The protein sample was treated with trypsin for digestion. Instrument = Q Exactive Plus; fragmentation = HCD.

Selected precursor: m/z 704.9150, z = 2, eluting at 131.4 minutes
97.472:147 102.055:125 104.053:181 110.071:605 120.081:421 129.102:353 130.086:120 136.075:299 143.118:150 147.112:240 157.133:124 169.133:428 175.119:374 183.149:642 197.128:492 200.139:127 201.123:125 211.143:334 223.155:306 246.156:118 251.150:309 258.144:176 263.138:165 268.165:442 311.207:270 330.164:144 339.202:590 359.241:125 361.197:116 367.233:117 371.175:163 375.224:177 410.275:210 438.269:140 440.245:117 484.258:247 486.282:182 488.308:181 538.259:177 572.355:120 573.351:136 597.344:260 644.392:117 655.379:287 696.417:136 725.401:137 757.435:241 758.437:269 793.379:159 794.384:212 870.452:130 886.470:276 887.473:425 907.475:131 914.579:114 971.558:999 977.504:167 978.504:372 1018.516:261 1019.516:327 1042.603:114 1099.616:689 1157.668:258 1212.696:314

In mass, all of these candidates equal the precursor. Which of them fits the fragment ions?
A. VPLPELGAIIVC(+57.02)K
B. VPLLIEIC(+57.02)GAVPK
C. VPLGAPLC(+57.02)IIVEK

C fits best.

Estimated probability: 99%
Assigned peaks:
147.11: y1
375.22: y3
488.31: y4
971.56: y8
486.28: y8²⁺
1042.60: y9
1099.62: y10
1212.70: y11
655.38: y12²⁺
197.13: b2
367.23: b4
438.27: b5
129.10: y1-H2O
130.09: y1-NH3
258.14: y2-H2O
169.13: a2
410.28: a5
268.17: internal-PLG
339.20: internal-PLGA
371.18: internal-PLC(+57.02)
484.26: internal-PLC(+57.02)I
597.34: internal-PLC(+57.02)II
102.06: immonium E